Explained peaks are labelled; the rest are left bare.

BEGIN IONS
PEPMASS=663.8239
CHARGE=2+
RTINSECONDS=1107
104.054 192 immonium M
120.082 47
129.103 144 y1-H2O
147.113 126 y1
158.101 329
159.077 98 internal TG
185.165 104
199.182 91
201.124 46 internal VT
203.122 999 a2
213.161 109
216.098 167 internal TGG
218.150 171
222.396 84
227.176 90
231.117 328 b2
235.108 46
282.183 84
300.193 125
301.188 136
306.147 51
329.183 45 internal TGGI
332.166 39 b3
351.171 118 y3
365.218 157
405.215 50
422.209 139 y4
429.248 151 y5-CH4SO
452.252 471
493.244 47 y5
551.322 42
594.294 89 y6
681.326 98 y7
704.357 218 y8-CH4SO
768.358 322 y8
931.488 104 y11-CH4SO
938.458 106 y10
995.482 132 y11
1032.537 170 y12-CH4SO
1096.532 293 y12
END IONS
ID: MVTGGISSTAAM[Oxidation]GK
Match confidence: 0.99
Alternatives: -
Molecular formula: C53H95N15O20S2
Calculated monoisotopic mass: 1325.6319 Da
Precursor mass error: +1.0 ppm
Bonds covered: 10 of 13
Protein match: Isocitrate lyase (SMACR_04370, A0A8S8ZJP5)
Residues: 527-540
Neutral mass: 1325.633 Da
Residues the ladder does not order: M1-V2, G5-I6, M12-G13

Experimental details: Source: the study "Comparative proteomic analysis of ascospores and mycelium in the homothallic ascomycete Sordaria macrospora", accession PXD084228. Sampled organism(s): Sordaria macrospora. The sample: genotype: wild type; medium: SWG medium. Proteolysis: trypsin. MS/MS on Q Exactive HF, fragmentation by HCD.